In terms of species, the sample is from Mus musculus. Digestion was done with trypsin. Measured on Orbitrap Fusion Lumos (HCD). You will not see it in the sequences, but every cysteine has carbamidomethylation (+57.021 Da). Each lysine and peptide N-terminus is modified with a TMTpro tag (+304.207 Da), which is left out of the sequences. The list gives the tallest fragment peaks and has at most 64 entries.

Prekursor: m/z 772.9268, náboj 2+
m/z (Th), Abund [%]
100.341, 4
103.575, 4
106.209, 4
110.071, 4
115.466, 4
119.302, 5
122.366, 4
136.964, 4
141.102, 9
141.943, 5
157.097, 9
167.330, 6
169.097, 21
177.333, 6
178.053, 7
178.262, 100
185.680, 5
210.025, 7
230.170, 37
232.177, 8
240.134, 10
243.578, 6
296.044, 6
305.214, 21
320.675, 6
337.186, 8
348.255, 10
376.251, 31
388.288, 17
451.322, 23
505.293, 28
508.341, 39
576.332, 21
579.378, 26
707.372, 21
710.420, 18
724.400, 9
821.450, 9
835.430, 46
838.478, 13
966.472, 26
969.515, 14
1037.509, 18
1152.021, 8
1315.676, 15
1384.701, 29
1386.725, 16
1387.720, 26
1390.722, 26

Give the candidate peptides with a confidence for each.
AEAMQMAGK (firm)

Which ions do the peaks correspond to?
* 305.214 = intact tag
* 348.255 = a1
* 376.251 = b1
* 451.322 = y1
* 505.293 = b2
* 508.341 = y2
* 576.332 = b3
* 579.378 = y3
* 707.372 = b4
* 710.420 = y4
* 821.450 = y5-NH3
* 835.430 = b5
* 838.478 = y5
* 966.472 = b6
* 969.515 = y6
* 1037.509 = b7

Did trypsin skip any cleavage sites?
Missed cleavages: none.

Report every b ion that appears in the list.
b1, b2, b3, b4, b5, b6 and b7.

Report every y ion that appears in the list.
y1, y2, y3, y4, y5 and y6.

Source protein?
Dihydroxyacetone phosphate acyltransferase (Gnpat, P98192), residues 545 to 553.